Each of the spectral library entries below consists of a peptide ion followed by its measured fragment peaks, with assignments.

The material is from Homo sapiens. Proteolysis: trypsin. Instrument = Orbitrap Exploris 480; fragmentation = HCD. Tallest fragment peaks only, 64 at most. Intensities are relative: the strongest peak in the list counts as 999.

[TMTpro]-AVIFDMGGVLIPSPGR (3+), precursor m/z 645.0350
110.072 74
112.087 79 imm(R-17)
120.081 833 imm(F)
136.076 92
141.736 80
149.817 78
157.109 89 y1-18
175.052 101
175.119 177 y1
177.300 64
182.597 66
185.093 149 int PS
205.032 111
226.670 198
230.171 95
233.180 76
263.103 266 int FD
271.175 118
292.567 93
305.099 153
305.215 194 cleaved tag
312.168 373 y3-17
329.193 202 y3
342.083 195
376.186 98 int IFD
376.252 338 b1
376.391 87
398.039 80
416.225 117 y4
431.111 72
436.141 111
436.698 69
451.320 153
455.781 75
456.105 73
475.321 590 b2
491.270 94
495.268 88 y5-18
496.250 99 y5-17
500.037 99
513.278 999 y5
538.353 143
556.640 75
588.184 73
588.404 677 b3
626.362 301 y6
735.472 159 b4
739.447 472 y7
765.414 89
850.499 803 b5
952.555 102 y10
1095.584 252 b8
1099.479 86
1170.788 99
1633.947 77
1659.837 78
1846.114 80
Assignment confidence: secure